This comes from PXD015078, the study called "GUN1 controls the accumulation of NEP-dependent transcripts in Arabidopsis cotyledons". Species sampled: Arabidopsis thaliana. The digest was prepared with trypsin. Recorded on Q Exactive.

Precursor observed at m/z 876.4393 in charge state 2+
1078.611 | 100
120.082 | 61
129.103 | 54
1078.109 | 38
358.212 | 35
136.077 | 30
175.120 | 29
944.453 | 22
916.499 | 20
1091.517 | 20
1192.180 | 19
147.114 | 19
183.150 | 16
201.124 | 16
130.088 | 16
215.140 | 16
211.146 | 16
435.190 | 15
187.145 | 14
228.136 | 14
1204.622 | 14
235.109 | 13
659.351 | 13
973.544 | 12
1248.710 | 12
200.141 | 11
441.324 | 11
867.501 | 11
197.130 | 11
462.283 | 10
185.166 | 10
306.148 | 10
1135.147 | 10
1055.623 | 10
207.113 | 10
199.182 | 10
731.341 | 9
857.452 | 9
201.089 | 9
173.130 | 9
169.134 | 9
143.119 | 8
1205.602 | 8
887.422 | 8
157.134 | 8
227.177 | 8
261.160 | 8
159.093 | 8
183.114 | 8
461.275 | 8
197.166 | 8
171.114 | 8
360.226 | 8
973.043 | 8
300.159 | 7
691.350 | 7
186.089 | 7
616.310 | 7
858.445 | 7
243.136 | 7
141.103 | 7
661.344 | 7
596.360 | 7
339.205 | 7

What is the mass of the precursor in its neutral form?
1750.864 Da, where the mass equals 2 times (m/z − 1.00728).

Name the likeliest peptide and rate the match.
SFAEILFGGVDNGSPGGK
Confidence in the match: 99%

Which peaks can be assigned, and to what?
F immonium 120.082; y1-H2O 129.103; y4 358.212; y11 944.453; y12 1091.517; y1 147.114; y1-NH3 130.088; b4 435.190; y13 1204.622; b2 235.109; y14++ 659.351; b3 306.148; a2 207.113; y8 731.341; y10 887.422; y3 261.160; y7 616.310

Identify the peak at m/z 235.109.
m/z 235.109 is identified as b2, representing the first 2 residues (SF), charge 1+.

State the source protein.
1,4-alpha-glucan-branching enzyme 3, chloroplastic/amyloplastic (SBE3, D2WL32), residues 690 to 707; number of other genes with the same peptide: 3.

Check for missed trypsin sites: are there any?
Missed sites: 0.

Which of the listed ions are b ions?
b2, b3 and b4.